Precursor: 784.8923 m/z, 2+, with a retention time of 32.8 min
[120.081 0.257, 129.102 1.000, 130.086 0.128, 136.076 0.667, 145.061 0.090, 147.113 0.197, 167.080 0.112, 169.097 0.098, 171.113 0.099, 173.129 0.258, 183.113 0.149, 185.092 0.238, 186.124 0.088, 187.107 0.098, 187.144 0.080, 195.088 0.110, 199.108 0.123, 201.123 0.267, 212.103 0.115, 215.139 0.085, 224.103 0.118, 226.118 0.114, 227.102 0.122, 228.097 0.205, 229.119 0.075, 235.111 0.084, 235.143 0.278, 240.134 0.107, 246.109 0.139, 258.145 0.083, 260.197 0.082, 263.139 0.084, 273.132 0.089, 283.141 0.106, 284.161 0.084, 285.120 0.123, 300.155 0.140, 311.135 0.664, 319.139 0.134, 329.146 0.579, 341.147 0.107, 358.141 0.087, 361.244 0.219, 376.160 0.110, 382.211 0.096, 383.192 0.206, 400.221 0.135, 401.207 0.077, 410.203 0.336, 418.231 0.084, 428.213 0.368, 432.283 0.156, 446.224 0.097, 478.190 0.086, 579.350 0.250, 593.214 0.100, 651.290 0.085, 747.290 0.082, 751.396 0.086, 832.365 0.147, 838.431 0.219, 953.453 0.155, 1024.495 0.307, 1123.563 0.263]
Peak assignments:
* 120.081 = F immonium
* 129.102 = y1-H2O+
* 130.086 = y1-NH3+
* 145.061 = b2+
* 147.113 = y1+
* 228.097 = b3-H2O+
* 246.109 = b3+
* 260.197 = y2+
* 329.146 = b4-H2O+
* 361.244 = y3+
* 418.231 = a5+
* 428.213 = b5-H2O+
* 432.283 = y4+
* 446.224 = b5+
* 579.350 = y5+
* 751.396 = y7+
* 838.431 = y8+
* 953.453 = y9+
* 1024.495 = y10+
* 1123.563 = y11+
Candidates:
1. SGTTVVADSGDFATIK 99%
Elemental formula: C67H109N17O26; Precursor error: -1.9 ppm; Matched intensity: 42%; Backbone bonds with an ion: 12 of 15; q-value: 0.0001

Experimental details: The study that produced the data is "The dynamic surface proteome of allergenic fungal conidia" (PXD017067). Sample conditions: organism: Alternaria alternata; material: resting conidia. Cleaved with trypsin. Acquisition instrument: Q Exactive.